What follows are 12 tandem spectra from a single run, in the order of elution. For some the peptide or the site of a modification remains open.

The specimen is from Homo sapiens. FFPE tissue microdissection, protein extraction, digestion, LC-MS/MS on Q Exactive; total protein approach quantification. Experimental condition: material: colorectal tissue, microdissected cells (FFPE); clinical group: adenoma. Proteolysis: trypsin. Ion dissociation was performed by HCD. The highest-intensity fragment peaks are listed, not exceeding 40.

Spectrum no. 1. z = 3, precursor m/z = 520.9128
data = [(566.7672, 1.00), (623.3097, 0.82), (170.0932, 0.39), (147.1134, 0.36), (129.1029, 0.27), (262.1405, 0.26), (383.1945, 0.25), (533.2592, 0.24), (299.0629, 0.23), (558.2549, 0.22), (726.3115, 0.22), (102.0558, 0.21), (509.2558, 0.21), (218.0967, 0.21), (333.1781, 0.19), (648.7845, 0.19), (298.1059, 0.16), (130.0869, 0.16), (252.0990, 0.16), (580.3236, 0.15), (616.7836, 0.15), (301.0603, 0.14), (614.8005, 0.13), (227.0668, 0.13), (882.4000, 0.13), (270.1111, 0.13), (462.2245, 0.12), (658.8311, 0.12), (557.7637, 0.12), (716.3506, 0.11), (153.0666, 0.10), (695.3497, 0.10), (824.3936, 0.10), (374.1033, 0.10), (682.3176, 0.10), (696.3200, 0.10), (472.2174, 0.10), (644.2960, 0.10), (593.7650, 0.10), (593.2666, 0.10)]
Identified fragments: 147.1134 is y1; 262.1405 is y2; 333.1781 is y3; 462.2245 is y4; 533.2592 is y5; 509.2558 is y9²⁺; 566.7672 is y10²⁺; 623.3097 is y11²⁺; 658.8311 is y12²⁺; 129.1029 is y1-H2O; 130.0869 is y1-NH3; 644.2960 is y6-NH3; 557.7637 is y10-H2O²⁺; 558.2549 is y10-NH3²⁺; 614.8005 is y11-NH3²⁺; 227.0668 is b2-H2O; 298.1059 is b3-H2O; 682.3176 is b6-H2O; 882.4000 is b8-H2O; 102.0558 is a1; 472.2174 is internal DRAE
Candidate sequences:
1. EN[Deamidated]AIDRAEQAEADK, tentative
2. EN[Deamidated]ALDRAEQAEADK, tentative
I/L variants: identical fragment masses.
Observed mass: 1559.717 Da

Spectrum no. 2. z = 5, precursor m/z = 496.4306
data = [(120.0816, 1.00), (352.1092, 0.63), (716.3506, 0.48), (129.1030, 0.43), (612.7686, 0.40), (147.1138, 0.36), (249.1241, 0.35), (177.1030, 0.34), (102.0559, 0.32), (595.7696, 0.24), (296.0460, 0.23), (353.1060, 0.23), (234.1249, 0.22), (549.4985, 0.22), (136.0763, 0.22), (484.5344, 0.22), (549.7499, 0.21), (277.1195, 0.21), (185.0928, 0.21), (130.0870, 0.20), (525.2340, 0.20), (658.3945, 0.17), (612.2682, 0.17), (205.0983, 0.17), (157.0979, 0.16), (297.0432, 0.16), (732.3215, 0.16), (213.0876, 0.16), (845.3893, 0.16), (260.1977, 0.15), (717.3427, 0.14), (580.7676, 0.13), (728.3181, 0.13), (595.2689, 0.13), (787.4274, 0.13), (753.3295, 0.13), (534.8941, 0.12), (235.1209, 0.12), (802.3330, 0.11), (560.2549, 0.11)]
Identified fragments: 147.1138 is y1; 728.3181 is y6; 534.8941 is y14³⁺; 732.3215 is y19³⁺; 129.1030 is y1-H2O; 130.0870 is y1-NH3; 102.0559 is Imm-E; 120.0816 is Imm-F
Candidate sequences:
1. VPSPHETKPDEDAEAFEN[Deamidated]HAEK, tentative
Observed mass: 2477.117 Da

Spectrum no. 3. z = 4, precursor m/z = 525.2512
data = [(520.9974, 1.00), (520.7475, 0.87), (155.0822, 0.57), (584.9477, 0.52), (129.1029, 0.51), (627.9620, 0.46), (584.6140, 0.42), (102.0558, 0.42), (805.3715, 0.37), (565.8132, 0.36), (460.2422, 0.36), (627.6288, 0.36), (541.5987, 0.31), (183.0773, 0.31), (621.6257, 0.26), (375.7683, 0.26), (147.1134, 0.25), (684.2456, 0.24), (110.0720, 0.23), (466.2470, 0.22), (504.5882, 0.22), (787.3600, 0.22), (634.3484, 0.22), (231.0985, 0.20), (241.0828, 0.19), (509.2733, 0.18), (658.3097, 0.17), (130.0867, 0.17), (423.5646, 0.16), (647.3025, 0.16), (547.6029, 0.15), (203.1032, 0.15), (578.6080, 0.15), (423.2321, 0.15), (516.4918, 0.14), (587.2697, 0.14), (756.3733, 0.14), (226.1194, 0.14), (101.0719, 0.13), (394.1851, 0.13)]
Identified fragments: 147.1134 is y1; 509.2733 is y8²⁺; 565.8132 is y9²⁺; 634.3484 is y10²⁺; 423.2321 is y10³⁺; 466.2470 is y11³⁺; 756.3733 is y12²⁺; 504.5882 is y12³⁺; 547.6029 is y13³⁺; 129.1029 is y1-H2O; 130.0867 is y1-NH3; 183.0773 is b2-NH3; 684.2456 is b6-H2O; 101.0719 is a1; 520.7475 is parent-H2O⁴⁺; 520.9974 is parent-NH3⁴⁺; 102.0558 is Imm-E; 110.0720 is Imm-H; 423.5646 is y10³⁺+i
Candidate sequences:
1. QAEEEDEHLERTLEQNK, fairly confident
Molecular formula: C85H136N26O36; Mass error: +7.0 ppm; From protein: EH domain-binding protein 1 (EHBP1, Q8NDI1); Organism: Homo sapiens; Observed mass: 2096.976 Da; Residues whose order the peaks leave open: Q1-E4, E10-N16
Looks chimeric with: TEQDLALGTDAEGQK [z=3] - 231.0985 is b2; 587.2697 is b5; 647.3025 is y6; 658.3097 is b6; 805.3715 is y8

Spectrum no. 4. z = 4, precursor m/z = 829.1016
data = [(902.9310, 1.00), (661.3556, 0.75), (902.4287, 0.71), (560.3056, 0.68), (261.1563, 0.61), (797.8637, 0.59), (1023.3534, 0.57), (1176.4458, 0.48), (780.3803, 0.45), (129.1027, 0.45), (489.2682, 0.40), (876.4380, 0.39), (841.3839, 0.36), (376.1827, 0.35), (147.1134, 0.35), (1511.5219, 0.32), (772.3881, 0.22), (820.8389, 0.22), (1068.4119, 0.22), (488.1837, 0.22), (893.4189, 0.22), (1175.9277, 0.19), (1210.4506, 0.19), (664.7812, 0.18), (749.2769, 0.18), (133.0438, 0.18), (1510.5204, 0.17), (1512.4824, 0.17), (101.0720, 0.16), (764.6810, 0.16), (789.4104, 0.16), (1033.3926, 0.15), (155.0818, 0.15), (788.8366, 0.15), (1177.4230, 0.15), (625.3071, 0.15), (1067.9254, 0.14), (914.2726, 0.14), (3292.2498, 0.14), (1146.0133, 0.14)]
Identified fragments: 147.1134 is y1; 261.1563 is y2; 376.1827 is y3; 489.2682 is y4; 560.3056 is y5; 661.3556 is y6; 789.4104 is y7; 876.4380 is y8; 902.4287 is y18²⁺; 1146.0133 is y23²⁺; 749.2769 is b7; 1023.3534 is b10; 1177.4230 is b12; 1510.5204 is b15; 1067.9254 is b22²⁺; 129.1027 is y1-H2O; 772.3881 is y7-NH3; 893.4189 is y18-H2O²⁺; 1210.4506 is b25-H2O²⁺; 155.0818 is internal GP; 488.1837 is internal PGMSD; 101.0720 is Imm-Q; 133.0438 is Imm-C(cam); 902.9310 is y18²⁺+i
Candidate sequences:
1. KDDGDSMC[Carbamidomethyl]GGPGMSDPRAGGDATDSSQTALDNK, fairly confident
Molecular formula: C127H205N41O57S3; Mass error: +6.3 ppm; From protein: CLIP-associating protein 2 (CLASP2, O75122); Organism: Homo sapiens; Observed mass: 3312.377 Da; Residues whose order the peaks leave open: K1-M7, C8-G10, P11-G12, M13-D15, P16-A22, T23-S25

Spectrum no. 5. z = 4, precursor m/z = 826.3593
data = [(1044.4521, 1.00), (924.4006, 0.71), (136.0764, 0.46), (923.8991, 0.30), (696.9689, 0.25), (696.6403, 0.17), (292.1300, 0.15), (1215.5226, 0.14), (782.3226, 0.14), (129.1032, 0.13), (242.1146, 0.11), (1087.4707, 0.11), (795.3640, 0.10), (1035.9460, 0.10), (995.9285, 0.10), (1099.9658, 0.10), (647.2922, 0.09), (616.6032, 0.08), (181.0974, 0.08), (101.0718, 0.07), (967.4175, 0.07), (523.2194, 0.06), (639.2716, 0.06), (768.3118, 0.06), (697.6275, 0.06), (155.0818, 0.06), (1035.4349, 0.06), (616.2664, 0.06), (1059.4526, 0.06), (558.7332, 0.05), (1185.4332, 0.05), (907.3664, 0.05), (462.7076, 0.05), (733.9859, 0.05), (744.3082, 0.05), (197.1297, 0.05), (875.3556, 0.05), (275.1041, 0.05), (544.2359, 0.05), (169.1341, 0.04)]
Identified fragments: 523.2194 is y4; 782.3226 is y6; 1185.4332 is y9; 744.3082 is y12²⁺; 875.3556 is y14²⁺; 923.8991 is y15²⁺; 616.2664 is y15³⁺; 967.4175 is y16²⁺; 995.9285 is y17²⁺; 1044.4521 is y18²⁺; 696.6403 is y18³⁺; 795.3640 is b8; 924.4006 is b9; 462.7076 is b9²⁺; 1087.4707 is b10; 544.2359 is b10²⁺; 1215.5226 is b11; 1035.4349 is y18-H2O²⁺; 1035.9460 is y18-NH3²⁺; 1099.9658 is y19-NH3²⁺; 907.3664 is b9-NH3; 129.1032 is a2; 155.0818 is internal PG; 169.1341 is internal PV-CO; 197.1297 is internal PV; 242.1146 is internal PGS; 292.1300 is internal YQ; 101.0718 is Imm-Q; 136.0764 is Imm-Y; 616.6032 is y15³⁺+i; 696.9689 is y18³⁺+i
Candidate sequences:
1. GVC[Carbamidomethyl]VHGNAEYQPGSPVYSSKC[Carbamidomethyl]QDC[Carbamidomethyl]VC[Carbamidomethyl]TDK, fairly confident
Molecular formula: C135H208N40O49S4; Mass error: +5.6 ppm; From protein: Mucin-2 (MUC2, Q02817); Organism: Homo sapiens; Observed mass: 3301.408 Da; Residues whose order the peaks leave open: G1-A8, V16-Y17, S18-K20, C21-D23, C24-V25, C26-K29

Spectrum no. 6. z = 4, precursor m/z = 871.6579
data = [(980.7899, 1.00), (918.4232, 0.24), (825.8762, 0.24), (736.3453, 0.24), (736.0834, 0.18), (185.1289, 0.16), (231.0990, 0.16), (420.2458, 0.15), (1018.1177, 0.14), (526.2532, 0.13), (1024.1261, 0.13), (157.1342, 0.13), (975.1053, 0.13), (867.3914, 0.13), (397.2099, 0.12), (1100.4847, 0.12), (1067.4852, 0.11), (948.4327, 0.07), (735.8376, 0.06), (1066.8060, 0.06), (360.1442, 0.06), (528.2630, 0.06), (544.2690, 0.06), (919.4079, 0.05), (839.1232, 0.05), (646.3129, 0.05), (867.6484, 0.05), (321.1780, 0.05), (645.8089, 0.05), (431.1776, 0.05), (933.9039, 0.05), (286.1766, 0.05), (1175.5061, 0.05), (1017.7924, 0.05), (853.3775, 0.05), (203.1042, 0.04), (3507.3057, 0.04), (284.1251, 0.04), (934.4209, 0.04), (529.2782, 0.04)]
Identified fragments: 321.1780 is y3; 420.2458 is y4; 918.4232 is y9; 825.8762 is y15²⁺; 933.9039 is y17²⁺; 948.4327 is y26³⁺; 980.7899 is y27³⁺; 1066.8060 is y29³⁺; 1100.4847 is y30³⁺; 185.1289 is b2; 286.1766 is b3; 544.2690 is b5; 397.2099 is b4-H2O; 526.2532 is b5-H2O; 736.3453 is b14-NH3²⁺; 157.1342 is a2; 867.3914 is parent-NH3⁴⁺; 203.1042 is internal TE-CO; 231.0990 is internal TE; 360.1442 is internal TEE; 431.1776 is internal ATEE; 867.6484 is parent-NH3⁴⁺+i
Candidate sequences:
1. LATEEPPPRSPPESESEPYTFSHPNN[Deamidated]GDVSSK, leaning
2. LATEEPPPRSPPESESEPYTFSHPN[Deamidated]NGDVSSK, doubtful
The site of the modification is ambiguous.
From protein: CUB domain-containing protein 1 (CDCP1, Q9H5V8); Organism: Homo sapiens; Observed mass: 3482.602 Da

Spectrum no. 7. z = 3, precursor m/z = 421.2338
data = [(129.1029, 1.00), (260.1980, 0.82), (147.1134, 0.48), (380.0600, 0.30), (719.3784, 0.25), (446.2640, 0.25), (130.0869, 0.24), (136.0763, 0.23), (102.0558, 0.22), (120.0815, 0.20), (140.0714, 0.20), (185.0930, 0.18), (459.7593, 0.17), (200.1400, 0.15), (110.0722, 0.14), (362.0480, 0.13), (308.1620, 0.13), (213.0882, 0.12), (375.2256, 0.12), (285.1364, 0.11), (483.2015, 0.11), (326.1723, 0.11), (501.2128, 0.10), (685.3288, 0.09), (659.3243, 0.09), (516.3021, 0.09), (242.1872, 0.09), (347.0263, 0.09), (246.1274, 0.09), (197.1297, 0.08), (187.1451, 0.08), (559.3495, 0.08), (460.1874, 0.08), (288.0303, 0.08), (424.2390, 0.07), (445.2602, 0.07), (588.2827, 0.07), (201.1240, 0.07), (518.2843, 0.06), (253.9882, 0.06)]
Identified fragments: 147.1134 is y1; 260.1980 is y2; 375.2256 is y3; 446.2640 is y4; 559.3495 is y5; 719.3784 is y6; 424.2390 is y7²⁺; 459.7593 is y8²⁺; 516.3021 is y9²⁺; 129.1029 is y1-H2O; 130.0869 is y1-NH3; 242.1872 is y2-H2O; 213.0882 is b2-H2O; 326.1723 is b3-H2O; 102.0558 is a1; 200.1400 is internal AK; 460.1874 is internal C[Carbamidomethyl]IAD
Candidate sequences:
1. ETIAKC[Carbamidomethyl]IADLK, confident
Molecular formula: C54H96N14O18S; Mass error: +3.8 ppm; From protein: ATP synthase peripheral stalk subunit b, mitochondrial (ATP5PB, P24539); Organism: Homo sapiens; Observed mass: 1260.680 Da; Residues whose order the peaks leave open: E1-T2

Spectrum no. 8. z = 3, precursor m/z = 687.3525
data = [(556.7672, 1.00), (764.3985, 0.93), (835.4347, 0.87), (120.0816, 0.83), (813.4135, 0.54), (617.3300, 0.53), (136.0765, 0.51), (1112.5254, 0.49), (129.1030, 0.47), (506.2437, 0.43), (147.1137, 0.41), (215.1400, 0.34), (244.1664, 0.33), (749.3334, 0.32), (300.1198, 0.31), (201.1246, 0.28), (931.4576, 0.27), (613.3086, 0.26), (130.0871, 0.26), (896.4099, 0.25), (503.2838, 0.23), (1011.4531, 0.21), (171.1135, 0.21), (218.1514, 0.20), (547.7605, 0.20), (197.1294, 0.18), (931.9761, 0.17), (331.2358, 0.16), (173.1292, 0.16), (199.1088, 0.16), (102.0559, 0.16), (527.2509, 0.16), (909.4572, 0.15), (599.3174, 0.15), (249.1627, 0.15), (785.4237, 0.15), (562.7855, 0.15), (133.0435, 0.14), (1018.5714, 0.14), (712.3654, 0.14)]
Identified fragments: 147.1137 is y1; 218.1514 is y2; 331.2358 is y3; 503.2838 is y5; 617.3300 is y6; 764.3985 is y7; 835.4347 is y8; 199.1088 is b2; 813.4135 is b7; 1112.5254 is b10; 556.7672 is b10²⁺; 613.3086 is b11²⁺; 129.1030 is y1-H2O; 130.0871 is y1-NH3; 201.1246 is y2-NH3; 599.3174 is y6-H2O; 547.7605 is b10-H2O²⁺; 171.1135 is a2; 785.4237 is a7; 300.1198 is internal PSD; 712.3654 is internal PEERSL; 102.0559 is Imm-E; 120.0816 is Imm-F
Candidate sequences:
1. TPEERSLPSDLAFNGDLAK, confident
Molecular formula: C89H142N24O32; Mass error: +6.5 ppm; From protein: 182 kDa tankyrase-1-binding protein (TNKS1BP1, Q9C0C2); Organism: Homo sapiens; Observed mass: 2059.036 Da; Residues whose order the peaks leave open: T1-P2, E3-L7, P8-D10, G15-D16

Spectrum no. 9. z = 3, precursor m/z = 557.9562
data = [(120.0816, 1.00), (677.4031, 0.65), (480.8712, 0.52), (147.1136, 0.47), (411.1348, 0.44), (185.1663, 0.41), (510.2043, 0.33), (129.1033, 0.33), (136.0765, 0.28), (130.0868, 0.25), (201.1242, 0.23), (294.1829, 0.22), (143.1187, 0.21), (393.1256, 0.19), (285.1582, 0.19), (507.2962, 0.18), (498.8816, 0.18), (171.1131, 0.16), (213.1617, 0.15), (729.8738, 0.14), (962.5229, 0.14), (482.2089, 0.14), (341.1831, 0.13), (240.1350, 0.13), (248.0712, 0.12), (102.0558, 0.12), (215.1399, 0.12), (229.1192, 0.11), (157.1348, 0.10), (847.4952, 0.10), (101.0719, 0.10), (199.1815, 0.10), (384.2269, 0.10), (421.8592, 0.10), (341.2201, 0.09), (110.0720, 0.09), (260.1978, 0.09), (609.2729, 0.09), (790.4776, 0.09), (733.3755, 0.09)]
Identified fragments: 147.1136 is y1; 294.1829 is y2; 507.2962 is y4; 677.4031 is y6; 248.0712 is b2; 411.1348 is b3; 510.2043 is b4; 609.2729 is b5; 129.1033 is y1-H2O; 130.0868 is y1-NH3; 393.1256 is b3-H2O; 482.2089 is a4; 143.1187 is internal GL-CO; 171.1131 is internal GL; 201.1242 is internal VT; 285.1582 is internal GIN; 341.2201 is internal GLGI; 384.2269 is internal GINV; 120.0816 is Imm-F; 136.0765 is Imm-Y
Candidate sequences:
1. C[Carbamidomethyl]SYVVTN[Deamidated]GLGINVFK, confident
Molecular formula: C75H118N18O23S; Mass error: +7.8 ppm; From protein: Nicotinamide phosphoribosyltransferase (NAMPT, P43490); Organism: Homo sapiens; Observed mass: 1670.847 Da; Residues whose order the peaks leave open: C1-S2, T6-L9, G10-I11, N12-V13

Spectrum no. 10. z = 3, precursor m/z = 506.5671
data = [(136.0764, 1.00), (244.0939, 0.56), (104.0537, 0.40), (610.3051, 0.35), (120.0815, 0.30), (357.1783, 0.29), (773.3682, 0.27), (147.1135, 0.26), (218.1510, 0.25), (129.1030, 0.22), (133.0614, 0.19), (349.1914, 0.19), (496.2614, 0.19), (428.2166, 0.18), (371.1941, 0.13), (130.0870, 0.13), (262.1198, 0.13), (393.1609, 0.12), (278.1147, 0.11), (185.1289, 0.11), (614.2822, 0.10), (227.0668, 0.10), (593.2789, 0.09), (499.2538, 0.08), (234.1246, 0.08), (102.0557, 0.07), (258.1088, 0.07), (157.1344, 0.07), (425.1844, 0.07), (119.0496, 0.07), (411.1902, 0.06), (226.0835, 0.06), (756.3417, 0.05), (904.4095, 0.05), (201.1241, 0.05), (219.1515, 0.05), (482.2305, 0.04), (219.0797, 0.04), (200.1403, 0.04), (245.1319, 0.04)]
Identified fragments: 147.1135 is y1; 218.1510 is y2; 349.1914 is y3; 496.2614 is y4; 610.3051 is y5; 773.3682 is y6; 904.4095 is y7; 244.0939 is b2; 357.1783 is b3; 428.2166 is b4; 499.2538 is b5; 614.2822 is b6; 129.1030 is y1-H2O; 130.0870 is y1-NH3; 200.1403 is y2-H2O; 201.1241 is y2-NH3; 593.2789 is y5-NH3; 756.3417 is y6-NH3; 226.0835 is b2-H2O; 227.0668 is b2-NH3; 411.1902 is b4-NH3; 482.2305 is b5-NH3; 157.1344 is internal LA-CO; 185.1289 is internal LA; 234.1246 is internal NF-CO; 258.1088 is internal AAD; 262.1198 is internal NF; 278.1147 is internal YN; 371.1941 is internal LAAD; 393.1609 is internal NFM; 425.1844 is internal YNF; 104.0537 is Imm-M; 120.0815 is Imm-F; 136.0764 is Imm-Y
Candidate sequences:
1. DQLAADMYNFMAK, confident
Molecular formula: C66H100N16O21S2; Mass error: +6.9 ppm; From protein: Rho GTPase-activating protein 17 (ARHGAP17, Q68EM7); Organism: Homo sapiens; Observed mass: 1516.679 Da; Residues whose order the peaks leave open: D1-Q2

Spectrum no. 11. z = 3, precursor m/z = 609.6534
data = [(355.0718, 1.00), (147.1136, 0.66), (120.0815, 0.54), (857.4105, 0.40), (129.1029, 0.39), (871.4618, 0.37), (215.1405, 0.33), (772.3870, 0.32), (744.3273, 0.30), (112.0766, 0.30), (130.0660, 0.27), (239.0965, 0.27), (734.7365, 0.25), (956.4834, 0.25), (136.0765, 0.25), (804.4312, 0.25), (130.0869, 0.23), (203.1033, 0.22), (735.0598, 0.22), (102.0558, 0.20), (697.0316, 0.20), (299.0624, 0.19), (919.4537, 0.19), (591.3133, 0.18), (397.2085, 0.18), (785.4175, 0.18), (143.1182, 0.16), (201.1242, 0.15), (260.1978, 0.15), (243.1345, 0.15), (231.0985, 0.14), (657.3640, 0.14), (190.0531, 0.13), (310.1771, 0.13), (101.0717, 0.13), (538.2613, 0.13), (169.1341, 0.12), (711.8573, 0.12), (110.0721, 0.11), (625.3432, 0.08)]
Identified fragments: 147.1136 is y1; 310.1771 is y2; 397.2085 is y3; 657.3640 is y5; 772.3870 is y6; 871.4618 is y7; 785.4175 is y13²⁺; 744.3273 is b6; 857.4105 is b7; 956.4834 is b8; 129.1029 is y1-H2O; 130.0869 is y1-NH3; 102.0558 is a1; 201.1242 is internal LS; 215.1405 is internal EL-CO; 243.1345 is internal EL; 101.0717 is Imm-Q; 120.0815 is Imm-F; 136.0765 is Imm-Y
Candidate sequences:
1. [Acetyl]-SQSNRELVVDFLSYK, confident
Molecular formula: C81H127N21O27; Mass error: +9.5 ppm; From protein: Bcl-2-like protein 1 (BCL2L1, Q07817); Organism: Homo sapiens; Observed mass: 1825.938 Da; Residues whose order the peaks leave open: S1-Q2, S3-E6, F11-L12

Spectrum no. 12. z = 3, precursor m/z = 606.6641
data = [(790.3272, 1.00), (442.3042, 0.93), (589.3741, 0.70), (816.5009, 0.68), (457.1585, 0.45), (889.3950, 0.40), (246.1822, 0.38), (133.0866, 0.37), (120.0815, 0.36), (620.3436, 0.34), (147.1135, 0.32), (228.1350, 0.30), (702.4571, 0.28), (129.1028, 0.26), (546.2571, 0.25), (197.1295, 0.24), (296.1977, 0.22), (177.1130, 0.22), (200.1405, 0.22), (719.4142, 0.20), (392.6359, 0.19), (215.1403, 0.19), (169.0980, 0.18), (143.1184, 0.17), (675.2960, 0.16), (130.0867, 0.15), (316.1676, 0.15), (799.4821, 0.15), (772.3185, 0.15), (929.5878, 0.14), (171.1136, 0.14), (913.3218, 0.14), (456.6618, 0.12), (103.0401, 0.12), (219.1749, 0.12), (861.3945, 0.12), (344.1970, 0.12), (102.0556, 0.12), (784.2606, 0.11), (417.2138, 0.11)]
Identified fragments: 147.1135 is y1; 246.1822 is y2; 442.3042 is y4; 589.3741 is y5; 702.4571 is y6; 816.5009 is y7; 929.5878 is y8; 169.0980 is b2; 316.1676 is b3; 417.2138 is b4; 546.2571 is b5; 675.2960 is b6; 790.3272 is b7; 889.3950 is b8; 129.1028 is y1-H2O; 130.0867 is y1-NH3; 799.4821 is y7-NH3; 772.3185 is b7-H2O; 197.1295 is internal PV; 200.1405 is internal LN-CO; 228.1350 is internal LN; 296.1977 is internal PVV; 344.1970 is internal FPV; 102.0556 is Imm-E; 120.0815 is Imm-F
Candidate sequences:
1. PAFTEEDVLNIFPVVK, confident
Molecular formula: C86H132N18O25; Mass error: +5.1 ppm; From protein: Clustered mitochondria protein homolog (CLUH, O75153); Organism: Homo sapiens; Observed mass: 1816.970 Da; Residues whose order the peaks leave open: P1-A2, P13-V14